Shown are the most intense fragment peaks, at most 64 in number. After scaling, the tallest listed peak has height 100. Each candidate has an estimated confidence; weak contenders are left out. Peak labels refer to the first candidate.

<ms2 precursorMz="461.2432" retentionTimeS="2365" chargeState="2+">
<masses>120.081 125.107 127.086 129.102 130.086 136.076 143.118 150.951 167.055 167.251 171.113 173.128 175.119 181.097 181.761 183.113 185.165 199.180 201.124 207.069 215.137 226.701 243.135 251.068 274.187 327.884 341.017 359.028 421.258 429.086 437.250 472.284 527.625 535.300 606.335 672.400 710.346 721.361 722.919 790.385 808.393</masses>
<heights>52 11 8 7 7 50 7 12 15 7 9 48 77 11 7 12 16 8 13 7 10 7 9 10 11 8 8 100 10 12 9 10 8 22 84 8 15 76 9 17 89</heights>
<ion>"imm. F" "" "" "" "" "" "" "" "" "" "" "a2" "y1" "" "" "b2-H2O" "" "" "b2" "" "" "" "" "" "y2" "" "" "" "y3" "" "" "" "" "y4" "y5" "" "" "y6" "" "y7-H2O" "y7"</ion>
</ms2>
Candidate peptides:
- LSDANFVR | 99%
Modified residues: none
Elemental formula: C40H64N12O13
Theoretical neutral mass: 920.4716 Da
Precursor mass error: +0.3 ppm
Protein: Dynein heavy chain 2 (PTSG_03676, F2U697)
Residues: 3069-3076
Neutral mass: 920.472 Da
Stretches of unproven order: none

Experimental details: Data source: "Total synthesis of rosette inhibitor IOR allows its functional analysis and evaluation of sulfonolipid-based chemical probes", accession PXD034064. The study examines the function and protein binding partners of the bacterial sulfonolipid IOR-1A, an inhibitor of rosette formation in the choanoflagellate Salpingoeca rosetta. Synthetic photoaffinity IOR probes were applied to live cells or lysates of S. rosetta and of the bacteria Algoriphagus machipongonensis and Echinicola pacifica. After UV crosslinking, probe-bound proteins were enriched and identified by chemical proteomics. Protease used: trypsin.